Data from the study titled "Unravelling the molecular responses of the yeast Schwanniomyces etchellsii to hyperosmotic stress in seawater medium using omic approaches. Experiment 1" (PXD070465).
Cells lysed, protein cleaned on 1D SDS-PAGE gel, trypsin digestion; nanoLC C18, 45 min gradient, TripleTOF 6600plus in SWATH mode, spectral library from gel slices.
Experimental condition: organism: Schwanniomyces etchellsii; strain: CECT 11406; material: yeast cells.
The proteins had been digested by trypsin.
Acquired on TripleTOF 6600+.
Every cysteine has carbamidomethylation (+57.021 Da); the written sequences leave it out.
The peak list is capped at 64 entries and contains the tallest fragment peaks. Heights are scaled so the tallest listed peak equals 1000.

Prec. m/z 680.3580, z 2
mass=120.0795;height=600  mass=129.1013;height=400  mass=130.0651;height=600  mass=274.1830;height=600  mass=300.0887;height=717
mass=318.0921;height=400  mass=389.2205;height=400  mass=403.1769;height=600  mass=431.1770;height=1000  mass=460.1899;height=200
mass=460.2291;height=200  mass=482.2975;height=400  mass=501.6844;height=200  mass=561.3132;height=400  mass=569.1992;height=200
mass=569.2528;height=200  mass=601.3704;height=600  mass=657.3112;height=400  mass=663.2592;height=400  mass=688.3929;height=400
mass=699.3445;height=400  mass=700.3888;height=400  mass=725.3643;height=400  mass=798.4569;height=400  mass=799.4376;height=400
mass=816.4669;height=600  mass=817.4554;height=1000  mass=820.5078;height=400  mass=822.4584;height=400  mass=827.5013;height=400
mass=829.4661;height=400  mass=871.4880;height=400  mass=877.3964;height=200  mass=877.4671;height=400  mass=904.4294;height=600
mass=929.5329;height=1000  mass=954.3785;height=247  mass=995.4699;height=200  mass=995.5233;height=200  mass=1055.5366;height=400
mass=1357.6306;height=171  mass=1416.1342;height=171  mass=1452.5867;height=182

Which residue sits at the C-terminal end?
Arginine, i.e. R.

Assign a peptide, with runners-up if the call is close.
DSDILQSLVDVR (confidence 0.99)

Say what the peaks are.
y2 (274.1830); b3 (318.0921); y3 (389.2205); b4 (431.1770); y5 (601.3704); y6 (688.3929); y7-H2O (798.4569); y7-NH3 (799.4376); y7 (816.4669); y8 (929.5329)